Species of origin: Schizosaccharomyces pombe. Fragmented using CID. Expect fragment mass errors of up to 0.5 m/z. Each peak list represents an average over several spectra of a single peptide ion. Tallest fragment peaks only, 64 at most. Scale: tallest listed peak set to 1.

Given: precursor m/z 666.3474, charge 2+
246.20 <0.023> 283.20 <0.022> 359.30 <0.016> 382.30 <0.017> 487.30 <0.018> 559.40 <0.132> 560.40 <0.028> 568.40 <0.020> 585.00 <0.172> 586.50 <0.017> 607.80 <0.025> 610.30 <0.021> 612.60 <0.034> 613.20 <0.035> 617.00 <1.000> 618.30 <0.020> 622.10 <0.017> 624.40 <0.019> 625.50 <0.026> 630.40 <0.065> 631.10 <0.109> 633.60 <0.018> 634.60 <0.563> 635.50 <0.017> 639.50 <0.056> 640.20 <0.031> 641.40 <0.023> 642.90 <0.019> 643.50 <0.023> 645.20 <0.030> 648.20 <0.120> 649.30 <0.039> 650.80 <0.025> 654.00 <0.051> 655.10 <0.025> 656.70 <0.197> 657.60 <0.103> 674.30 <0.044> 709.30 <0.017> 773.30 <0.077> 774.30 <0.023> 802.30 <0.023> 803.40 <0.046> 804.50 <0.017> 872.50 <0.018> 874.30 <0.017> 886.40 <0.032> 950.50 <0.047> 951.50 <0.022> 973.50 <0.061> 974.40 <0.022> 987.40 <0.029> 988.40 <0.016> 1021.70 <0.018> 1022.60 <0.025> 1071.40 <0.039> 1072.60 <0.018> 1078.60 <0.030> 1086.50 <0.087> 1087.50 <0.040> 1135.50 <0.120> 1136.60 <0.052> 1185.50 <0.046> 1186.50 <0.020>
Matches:
1) VPGGAM[Oxidation]EDSLLVK, 99%
Modifications: oxidation on M6; Molecular formula: C57H98N14O20S; Calculated mass: 1330.6803 Da; Bond coverage: 10 of 12; Organism: Schizosaccharomyces pombe; Order not fixed by the main ion series: G4-A5, S9-L10
Interpreted peaks: 246.20 [y2], 359.30 [y3], 559.40 [y5], 674.30 [y6], 803.40 [y7], 950.50 [y8], 1078.60 [y10], 1135.50 [y11], 617.00 [y12 2+], 773.30 [b8], 973.50 [b10], 1086.50 [b11], 1185.50 [b12], 640.20 [b7-H2O], 283.20 [a4], 560.40 [y5 M+1], 774.30 [b8 M+1], 804.50 [y7 M+1], 951.50 [y8 M+1], 974.40 [b10 M+1], 1087.50 [b11 M+1], 1136.60 [y11 M+1], 1186.50 [b12 M+1]